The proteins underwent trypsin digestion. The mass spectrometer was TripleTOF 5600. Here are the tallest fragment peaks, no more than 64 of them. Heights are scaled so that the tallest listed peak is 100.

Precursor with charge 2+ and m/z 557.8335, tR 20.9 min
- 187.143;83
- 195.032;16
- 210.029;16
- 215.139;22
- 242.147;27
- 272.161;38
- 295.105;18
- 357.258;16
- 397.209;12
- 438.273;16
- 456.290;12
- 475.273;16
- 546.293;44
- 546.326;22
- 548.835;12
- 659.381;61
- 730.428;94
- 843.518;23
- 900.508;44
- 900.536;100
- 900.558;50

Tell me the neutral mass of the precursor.
Result 1113.652 Da; calc: (m/z − 1.00728) × 2.

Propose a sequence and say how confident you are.
* TIGLALAQATR | 0.99

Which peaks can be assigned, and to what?
a2 187.143
b2 215.139
b3 272.161
b5-H2O 438.273
b5 456.290
y4 475.273
y5 546.293
precursor-H2O²⁺ 548.835
y6 659.381
y7 730.428
y8 843.518
y9 900.536

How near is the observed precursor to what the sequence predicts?
Error +1.6 ppm vs. calculated m/z 557.8326.

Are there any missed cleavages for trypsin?
Zero missed sites.

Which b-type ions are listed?
b2, b3 and b5.